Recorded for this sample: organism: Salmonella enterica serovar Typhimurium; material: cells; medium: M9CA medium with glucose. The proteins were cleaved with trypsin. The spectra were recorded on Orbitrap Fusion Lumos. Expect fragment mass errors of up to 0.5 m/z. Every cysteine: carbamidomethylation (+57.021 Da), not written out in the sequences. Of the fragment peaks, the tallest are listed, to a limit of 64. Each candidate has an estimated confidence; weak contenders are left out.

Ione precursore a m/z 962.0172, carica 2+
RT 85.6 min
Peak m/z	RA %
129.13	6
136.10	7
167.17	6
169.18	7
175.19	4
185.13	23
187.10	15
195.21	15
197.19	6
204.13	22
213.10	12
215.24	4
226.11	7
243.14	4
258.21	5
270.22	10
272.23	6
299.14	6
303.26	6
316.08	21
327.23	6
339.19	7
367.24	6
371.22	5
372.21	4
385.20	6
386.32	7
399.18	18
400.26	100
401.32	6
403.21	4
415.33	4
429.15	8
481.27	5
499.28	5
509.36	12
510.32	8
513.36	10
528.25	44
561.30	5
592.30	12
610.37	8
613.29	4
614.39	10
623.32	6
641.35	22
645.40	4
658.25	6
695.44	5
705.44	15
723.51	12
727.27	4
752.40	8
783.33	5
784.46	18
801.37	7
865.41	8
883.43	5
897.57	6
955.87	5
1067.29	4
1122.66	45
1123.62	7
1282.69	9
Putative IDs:
1) [Acetyl]-AVGEELCPQLGLTIPVGK	highly likely, 85%
Mods: acetylation on the N-terminus
Formula: C85H143N21O27S
Calculated monoisotopic mass: 1922.0183 Da
Precursor mass error: +0.8 ppm
Matched intensity: 62%
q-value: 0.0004
Order not fixed by the main ion series: A1-V2, P8-Q9, G11-L12, G17-K18
Assigned peaks: 129.13 is y1-H2O | 185.13 is a2 | 187.10 is y2-NH3 | 195.21 is b2-H2O | 204.13 is y2 | 213.10 is b2 | 270.22 is b3 | 303.26 is y3 | 371.22 is a4 | 399.18 is b4 | 400.26 is y4 | 401.32 is y4 iso1 | 513.36 is y5 | 528.25 is b5 | 613.29 is a6 | 614.39 is y6 | 623.32 is b6-H2O | 641.35 is b6 | 783.33 is b7-H2O | 784.46 is y8 | 801.37 is b7 | 897.57 is y9 | 1122.66 is y11 | 1123.62 is y11 iso1 | 1282.69 is y12